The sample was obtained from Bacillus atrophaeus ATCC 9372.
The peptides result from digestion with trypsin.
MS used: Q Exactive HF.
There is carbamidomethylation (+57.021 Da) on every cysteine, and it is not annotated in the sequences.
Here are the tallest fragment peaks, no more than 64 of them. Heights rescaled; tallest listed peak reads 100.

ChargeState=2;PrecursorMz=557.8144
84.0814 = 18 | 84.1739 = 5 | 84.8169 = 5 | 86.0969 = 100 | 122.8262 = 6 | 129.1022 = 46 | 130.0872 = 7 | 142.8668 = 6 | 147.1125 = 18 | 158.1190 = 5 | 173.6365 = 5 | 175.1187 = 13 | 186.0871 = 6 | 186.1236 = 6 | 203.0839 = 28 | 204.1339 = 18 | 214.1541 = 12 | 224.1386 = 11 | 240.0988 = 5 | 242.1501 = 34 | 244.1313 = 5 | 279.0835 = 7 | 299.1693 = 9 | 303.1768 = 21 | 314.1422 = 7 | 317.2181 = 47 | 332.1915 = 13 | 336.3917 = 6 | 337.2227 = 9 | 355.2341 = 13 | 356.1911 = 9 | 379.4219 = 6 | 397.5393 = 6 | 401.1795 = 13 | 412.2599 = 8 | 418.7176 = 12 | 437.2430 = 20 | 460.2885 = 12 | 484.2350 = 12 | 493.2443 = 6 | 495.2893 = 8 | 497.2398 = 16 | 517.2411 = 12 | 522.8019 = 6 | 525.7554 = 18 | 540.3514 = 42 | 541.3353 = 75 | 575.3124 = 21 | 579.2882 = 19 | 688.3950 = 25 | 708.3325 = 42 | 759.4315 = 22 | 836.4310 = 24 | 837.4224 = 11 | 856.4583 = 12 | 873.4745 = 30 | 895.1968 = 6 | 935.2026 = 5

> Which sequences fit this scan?
AGINAIDKGQK
Probability: 98%

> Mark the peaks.
- K-NH3 immonium, 84.0814
- L/I immonium, 86.0969
- y1-H2O, 129.1022
- y1-NH3, 130.0872
- y1, 147.1125
- a3, 214.1541
- b3-H2O, 224.1386
- b3, 242.1501
- int INA, 299.1693
- y3, 332.1915
- b4, 356.1911
- y8++, 437.2430
- y4, 460.2885
- y5, 575.3124
- y6, 688.3950
- y7, 759.4315
- y8-NH3, 856.4583
- y8, 873.4745

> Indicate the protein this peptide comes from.
High affinity arginine ABC transporter permease (BATR1942_10295, A0ABN3ZAQ5), residues 110 to 120.

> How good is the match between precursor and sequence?
m/z (calc) = 557.8144; error = 0.0 ppm.

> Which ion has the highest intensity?
The signal at m/z 86.0969 is annotated L/I immonium: the immonium ion of leucine or isoleucine.